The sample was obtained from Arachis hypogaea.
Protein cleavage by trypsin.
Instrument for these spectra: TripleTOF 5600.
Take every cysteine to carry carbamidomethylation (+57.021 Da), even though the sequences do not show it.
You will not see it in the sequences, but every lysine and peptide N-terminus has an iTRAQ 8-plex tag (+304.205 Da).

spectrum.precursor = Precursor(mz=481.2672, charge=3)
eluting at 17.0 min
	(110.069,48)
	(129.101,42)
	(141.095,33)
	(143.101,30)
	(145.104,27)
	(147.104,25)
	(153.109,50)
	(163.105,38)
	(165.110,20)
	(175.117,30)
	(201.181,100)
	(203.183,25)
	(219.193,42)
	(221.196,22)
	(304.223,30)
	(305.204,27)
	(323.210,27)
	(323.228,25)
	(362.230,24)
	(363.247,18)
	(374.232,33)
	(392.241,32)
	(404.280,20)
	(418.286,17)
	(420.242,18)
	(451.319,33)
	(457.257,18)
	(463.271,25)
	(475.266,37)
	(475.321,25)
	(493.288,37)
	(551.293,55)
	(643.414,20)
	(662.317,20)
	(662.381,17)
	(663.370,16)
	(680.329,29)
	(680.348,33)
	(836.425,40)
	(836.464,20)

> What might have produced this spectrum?
* STIGVEFQTR - confident

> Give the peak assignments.
y1 (175.117) | b1 (392.241) | prec-18^3+ (475.266) | b2 (493.288) | y4 (551.293) | y5-18 (662.317) | y5 (680.329) | y7 (836.425)